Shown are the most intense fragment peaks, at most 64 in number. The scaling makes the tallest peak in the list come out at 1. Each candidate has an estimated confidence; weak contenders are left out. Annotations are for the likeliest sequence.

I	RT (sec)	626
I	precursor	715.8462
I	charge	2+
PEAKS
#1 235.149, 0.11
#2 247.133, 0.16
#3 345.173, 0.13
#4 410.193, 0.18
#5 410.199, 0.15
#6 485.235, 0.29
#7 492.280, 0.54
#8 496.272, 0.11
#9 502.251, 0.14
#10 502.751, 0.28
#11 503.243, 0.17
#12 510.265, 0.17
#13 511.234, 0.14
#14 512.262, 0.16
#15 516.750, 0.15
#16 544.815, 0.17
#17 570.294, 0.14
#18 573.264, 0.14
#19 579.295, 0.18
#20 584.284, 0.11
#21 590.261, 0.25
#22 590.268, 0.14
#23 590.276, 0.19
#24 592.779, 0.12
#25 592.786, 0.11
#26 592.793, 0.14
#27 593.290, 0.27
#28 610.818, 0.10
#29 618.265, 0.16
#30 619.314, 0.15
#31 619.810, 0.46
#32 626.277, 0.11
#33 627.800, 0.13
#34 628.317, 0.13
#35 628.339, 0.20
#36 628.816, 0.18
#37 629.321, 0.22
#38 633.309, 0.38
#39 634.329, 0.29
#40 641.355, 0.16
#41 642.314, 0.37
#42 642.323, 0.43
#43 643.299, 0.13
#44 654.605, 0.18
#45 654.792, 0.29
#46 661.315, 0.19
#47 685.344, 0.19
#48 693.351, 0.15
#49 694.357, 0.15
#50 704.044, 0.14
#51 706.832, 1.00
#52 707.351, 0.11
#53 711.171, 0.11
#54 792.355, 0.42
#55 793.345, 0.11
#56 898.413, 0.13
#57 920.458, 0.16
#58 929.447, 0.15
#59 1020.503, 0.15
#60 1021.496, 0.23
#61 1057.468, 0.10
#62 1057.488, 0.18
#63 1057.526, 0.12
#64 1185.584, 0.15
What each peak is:
- precursor-H2O^2, 706.832
- int KTYV, 492.280
- b12^2, 642.323
- b8, 792.355
- b12-H2O^2, 633.309
- b5-H2O, 485.235
- y10^2, 593.290
- b10, 1021.496
- b7, 661.315
- b6, 590.276
- y3, 410.193
- y9, 1057.488
- b5, 503.243
- y2, 247.133
- b9, 920.458
- y10, 1185.584
- b10-H2O^2, 502.251
- y4, 511.234
- b7-H2O, 643.299
- y11-H2O^2, 627.800
- y10-H2O^2, 584.284
- b11^2, 592.786
Leading candidate: GTSKESAMKTYVE [99%]
Molecular formula: C60H99N15O23S | Mass error: +1.4 ppm | Cleavages seen: 10 of 12 | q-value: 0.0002

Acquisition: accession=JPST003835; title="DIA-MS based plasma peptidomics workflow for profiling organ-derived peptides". In terms of species, the sample is from Mus musculus. Sample conditions: material: liver; extract: endogenous peptide extract. The samples were not digested with a protease. What were the spectra measured on? timsTOF HT.